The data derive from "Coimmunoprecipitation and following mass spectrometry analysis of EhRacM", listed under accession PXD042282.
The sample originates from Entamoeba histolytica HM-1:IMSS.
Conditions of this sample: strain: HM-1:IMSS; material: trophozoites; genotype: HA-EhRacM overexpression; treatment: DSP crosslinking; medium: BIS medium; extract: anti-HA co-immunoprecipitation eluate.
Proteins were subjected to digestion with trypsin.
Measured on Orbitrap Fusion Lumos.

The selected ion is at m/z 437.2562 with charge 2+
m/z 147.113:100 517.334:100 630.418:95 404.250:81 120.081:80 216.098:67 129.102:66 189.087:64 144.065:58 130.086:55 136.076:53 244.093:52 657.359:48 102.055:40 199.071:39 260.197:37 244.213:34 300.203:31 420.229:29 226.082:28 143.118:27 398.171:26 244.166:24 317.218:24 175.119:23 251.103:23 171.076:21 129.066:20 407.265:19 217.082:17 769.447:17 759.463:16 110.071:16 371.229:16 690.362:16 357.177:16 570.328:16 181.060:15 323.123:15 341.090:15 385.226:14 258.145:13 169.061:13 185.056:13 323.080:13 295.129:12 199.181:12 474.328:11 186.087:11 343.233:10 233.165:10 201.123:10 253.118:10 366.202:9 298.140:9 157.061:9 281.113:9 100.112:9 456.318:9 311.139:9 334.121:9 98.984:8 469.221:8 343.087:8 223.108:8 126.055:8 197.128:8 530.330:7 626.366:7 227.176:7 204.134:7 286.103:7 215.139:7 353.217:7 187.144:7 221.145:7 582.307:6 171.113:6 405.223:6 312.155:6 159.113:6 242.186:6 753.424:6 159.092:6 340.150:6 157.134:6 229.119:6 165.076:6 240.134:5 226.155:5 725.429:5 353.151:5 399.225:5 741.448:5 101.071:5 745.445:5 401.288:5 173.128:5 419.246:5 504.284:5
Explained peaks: y1 +K (147.113), y2 +I (260.197), y3 +G (317.218), y4 +S (404.250), y5 +L (517.334), y6 +L (630.418), y7 +E (759.463), b2 +NE (244.093), b3 +L (357.177), y1-H2O (129.102), y1-NH3 (130.086), y2-H2O (242.186), y7-H2O (741.448), y7-H2O^2 (371.229), b2-H2O (226.082), b3-NH3 (340.150), a2 (216.098), int(LSG-H2O) (240.134), int(LSG) (258.145), immonium E (102.055)
Top hit: NELLSGIK
Conf.: near certain, 99%
Elemental formula: C38H68N10O13
Calculated mass: 872.4967 Da
Explained intensity: 41%
Bonds covered: 7 of 7
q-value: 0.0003
Residues whose order the peaks leave open: none